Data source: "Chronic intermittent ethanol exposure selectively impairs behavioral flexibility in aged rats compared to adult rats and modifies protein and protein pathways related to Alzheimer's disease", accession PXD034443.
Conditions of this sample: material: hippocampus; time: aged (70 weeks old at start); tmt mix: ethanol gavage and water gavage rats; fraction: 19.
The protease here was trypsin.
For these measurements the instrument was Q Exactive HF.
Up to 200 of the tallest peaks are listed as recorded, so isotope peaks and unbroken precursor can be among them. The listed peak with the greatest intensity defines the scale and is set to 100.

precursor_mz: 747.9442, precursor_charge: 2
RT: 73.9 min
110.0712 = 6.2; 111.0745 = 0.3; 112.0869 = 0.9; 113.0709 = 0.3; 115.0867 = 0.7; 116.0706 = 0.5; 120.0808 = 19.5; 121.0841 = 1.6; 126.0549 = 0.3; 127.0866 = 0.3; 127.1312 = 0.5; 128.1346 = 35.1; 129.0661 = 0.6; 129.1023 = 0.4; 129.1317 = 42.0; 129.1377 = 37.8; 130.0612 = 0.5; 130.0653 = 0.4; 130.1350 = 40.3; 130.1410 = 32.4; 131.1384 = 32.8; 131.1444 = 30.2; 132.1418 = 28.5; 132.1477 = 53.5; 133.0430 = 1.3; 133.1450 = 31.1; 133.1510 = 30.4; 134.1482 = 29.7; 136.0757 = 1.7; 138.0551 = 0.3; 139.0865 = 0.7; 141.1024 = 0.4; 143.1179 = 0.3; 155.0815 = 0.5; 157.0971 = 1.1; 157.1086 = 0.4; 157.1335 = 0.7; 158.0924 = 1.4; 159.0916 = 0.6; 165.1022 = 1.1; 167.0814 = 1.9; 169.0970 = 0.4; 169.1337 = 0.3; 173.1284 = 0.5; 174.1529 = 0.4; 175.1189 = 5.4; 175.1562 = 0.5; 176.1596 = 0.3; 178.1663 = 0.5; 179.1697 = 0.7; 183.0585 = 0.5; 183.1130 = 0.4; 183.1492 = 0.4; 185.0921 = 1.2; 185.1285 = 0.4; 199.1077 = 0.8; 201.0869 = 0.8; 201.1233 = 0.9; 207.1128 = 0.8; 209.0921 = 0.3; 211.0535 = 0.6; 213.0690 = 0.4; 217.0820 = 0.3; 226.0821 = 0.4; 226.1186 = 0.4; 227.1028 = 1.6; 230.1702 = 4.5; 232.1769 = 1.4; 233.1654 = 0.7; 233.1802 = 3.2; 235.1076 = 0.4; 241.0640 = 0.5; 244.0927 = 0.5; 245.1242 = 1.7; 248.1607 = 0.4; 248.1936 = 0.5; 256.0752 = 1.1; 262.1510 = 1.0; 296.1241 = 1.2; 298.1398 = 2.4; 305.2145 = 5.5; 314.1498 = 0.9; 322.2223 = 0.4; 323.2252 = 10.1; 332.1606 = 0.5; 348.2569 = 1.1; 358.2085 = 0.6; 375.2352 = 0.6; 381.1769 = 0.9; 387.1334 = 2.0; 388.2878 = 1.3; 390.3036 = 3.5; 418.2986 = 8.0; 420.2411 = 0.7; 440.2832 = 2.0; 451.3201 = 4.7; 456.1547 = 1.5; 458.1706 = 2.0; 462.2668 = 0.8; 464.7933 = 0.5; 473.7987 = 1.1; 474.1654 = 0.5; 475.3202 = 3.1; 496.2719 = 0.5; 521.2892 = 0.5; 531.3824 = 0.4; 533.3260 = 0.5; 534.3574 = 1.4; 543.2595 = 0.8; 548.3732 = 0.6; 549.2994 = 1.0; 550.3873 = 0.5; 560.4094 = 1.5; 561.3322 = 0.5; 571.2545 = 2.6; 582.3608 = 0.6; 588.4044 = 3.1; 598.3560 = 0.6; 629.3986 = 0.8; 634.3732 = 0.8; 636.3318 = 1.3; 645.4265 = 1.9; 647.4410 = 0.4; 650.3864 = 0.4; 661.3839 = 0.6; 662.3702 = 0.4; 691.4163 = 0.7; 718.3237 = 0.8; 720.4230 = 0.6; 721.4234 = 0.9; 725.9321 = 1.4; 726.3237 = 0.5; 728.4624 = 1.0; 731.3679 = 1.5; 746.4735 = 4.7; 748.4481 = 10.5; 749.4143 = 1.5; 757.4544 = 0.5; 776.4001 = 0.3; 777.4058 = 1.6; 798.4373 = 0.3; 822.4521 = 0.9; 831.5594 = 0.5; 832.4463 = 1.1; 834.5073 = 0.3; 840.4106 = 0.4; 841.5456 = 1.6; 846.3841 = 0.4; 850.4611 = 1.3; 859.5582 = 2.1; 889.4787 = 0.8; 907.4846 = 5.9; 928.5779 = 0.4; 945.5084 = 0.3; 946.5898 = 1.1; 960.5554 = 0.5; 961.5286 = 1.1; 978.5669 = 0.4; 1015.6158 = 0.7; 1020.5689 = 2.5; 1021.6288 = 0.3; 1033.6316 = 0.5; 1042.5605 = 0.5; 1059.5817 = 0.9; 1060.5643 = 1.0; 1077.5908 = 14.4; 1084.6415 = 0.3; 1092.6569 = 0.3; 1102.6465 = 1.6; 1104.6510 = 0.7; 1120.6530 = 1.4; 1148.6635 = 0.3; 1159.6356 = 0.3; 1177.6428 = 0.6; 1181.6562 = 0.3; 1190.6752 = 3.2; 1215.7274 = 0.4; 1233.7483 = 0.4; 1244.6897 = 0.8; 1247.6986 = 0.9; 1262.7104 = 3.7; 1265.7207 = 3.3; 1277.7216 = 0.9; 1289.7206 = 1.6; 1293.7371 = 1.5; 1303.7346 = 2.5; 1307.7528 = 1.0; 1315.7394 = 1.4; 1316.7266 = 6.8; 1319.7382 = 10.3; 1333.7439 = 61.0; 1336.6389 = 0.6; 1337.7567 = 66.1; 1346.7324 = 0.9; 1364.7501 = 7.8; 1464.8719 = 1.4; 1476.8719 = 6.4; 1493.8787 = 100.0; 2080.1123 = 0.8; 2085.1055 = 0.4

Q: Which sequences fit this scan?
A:
  [+304.2071]-LGLGTLSSSLSR, probability 99%

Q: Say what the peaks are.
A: imm. R-NH3 at 112.0869; tag reporter at 127.1312; tag reporter at 128.1346; tag reporter at 129.1317; tag reporter at 129.1377; tag reporter at 130.1350; tag reporter at 130.1410; tag reporter at 131.1384; tag reporter at 131.1444; tag reporter at 132.1418; tag reporter at 132.1477; tag reporter at 133.1450; tag reporter at 133.1510; tag reporter at 134.1482; y1-H2O at 157.1086; y1-NH3 at 158.0924; y1 at 175.1189; y2-NH3 at 245.1242; y2 at 262.1510; intact tag at 305.2145; y3-NH3 at 358.2085; y3 at 375.2352; a1 at 390.3036; b1 at 418.2986; y4 at 462.2668; b2 at 475.3202; y5 at 549.2994; a3 at 560.4094; b3 at 588.4044; y6 at 636.3318; b4 at 645.4265; b5-H2O at 728.4624; a6 at 831.5594; y8-H2O at 832.4463; b6-H2O at 841.5456; y8 at 850.4611; b6 at 859.5582; y9-H2O at 889.4787; y9 at 907.4846; b7-H2O at 928.5779; b7 at 946.5898; b8-H2O at 1015.6158; y10 at 1020.5689; b8 at 1033.6316; y11-H2O at 1059.5817; y11-NH3 at 1060.5643; y11 at 1077.5908; a9 at 1092.6569; b9-H2O at 1102.6465; b9 at 1120.6530; b10-H2O at 1215.7274; b10 at 1233.7483

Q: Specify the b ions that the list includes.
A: b1, b2, b3, b4, b6, b7, b8, b9 and b10.

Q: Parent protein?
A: SET binding factor 1 (Sbf1, M0RAP5), residues 1133 to 1144; number of other genes with the same peptide: 1.